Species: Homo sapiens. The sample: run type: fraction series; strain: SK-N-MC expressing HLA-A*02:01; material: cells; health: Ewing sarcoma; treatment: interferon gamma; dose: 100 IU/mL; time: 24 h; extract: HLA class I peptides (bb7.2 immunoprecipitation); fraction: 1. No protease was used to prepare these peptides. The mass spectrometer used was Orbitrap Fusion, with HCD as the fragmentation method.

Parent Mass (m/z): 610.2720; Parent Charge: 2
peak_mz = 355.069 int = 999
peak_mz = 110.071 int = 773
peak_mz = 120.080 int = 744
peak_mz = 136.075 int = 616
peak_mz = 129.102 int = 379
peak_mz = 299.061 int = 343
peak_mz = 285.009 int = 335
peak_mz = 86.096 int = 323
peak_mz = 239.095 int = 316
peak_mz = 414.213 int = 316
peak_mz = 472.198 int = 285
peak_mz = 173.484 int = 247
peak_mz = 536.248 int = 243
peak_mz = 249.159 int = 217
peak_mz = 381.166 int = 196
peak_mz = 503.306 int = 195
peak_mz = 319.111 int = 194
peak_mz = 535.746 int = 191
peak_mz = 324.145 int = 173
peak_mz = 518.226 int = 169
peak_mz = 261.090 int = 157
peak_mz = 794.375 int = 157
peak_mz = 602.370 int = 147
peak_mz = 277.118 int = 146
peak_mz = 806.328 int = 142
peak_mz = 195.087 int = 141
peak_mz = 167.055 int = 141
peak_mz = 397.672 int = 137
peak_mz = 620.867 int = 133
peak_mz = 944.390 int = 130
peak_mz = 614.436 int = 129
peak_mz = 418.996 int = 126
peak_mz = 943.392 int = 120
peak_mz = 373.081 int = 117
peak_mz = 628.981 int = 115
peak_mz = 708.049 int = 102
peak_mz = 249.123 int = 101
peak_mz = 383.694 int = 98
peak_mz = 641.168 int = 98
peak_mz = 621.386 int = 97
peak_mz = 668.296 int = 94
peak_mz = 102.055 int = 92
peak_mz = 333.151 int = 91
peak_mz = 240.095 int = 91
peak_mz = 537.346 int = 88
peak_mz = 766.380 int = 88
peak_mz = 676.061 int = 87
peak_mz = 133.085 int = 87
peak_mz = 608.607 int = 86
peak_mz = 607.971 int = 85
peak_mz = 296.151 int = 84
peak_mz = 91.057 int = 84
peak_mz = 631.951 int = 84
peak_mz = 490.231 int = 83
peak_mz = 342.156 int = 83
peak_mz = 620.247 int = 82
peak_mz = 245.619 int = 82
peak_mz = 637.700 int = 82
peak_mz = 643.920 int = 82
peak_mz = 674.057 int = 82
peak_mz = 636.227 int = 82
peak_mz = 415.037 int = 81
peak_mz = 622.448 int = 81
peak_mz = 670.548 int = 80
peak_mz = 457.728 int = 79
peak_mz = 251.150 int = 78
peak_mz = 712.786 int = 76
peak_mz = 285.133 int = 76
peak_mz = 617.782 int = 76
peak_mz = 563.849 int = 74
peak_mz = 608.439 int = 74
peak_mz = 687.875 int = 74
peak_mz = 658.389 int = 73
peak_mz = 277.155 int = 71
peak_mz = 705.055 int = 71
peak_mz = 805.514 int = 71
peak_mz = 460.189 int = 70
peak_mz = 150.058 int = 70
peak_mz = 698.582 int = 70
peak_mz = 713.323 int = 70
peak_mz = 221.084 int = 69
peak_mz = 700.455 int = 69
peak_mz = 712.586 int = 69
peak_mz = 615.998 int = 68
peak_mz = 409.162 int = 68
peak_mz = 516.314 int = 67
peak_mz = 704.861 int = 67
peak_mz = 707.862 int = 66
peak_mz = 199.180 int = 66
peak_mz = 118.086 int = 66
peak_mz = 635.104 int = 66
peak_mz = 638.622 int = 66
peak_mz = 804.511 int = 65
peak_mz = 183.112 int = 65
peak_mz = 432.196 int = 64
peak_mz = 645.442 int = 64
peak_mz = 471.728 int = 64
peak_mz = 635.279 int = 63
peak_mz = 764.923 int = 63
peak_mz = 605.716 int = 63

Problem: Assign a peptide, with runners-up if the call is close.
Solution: YLHWGHFEM, 99%

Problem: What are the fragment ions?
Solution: 86.10 imm L/I; 102.06 imm E; 110.07 imm H; 120.08 imm F; 136.08 imm Y; 150.06 y1; 249.16 a2; 261.09 y2-H2O; 277.16 b2; 342.16 int(GHF); 381.17 int(HWG); 414.21 b3; 472.20 y7^2+; 518.23 int(HWGH); 535.75 b8^2+; 536.25 b8^2+ M+1; 620.25 y5; 766.38 a6; 794.38 b6; 806.33 y6; 943.39 y7; 944.39 y7 M+1

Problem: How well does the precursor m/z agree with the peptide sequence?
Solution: m/z calculated: 610.2713. Resulting error: +1.1 ppm.

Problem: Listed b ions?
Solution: b2, b3, b6 and b8.

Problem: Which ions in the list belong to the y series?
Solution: y1, y5, y6 and y7.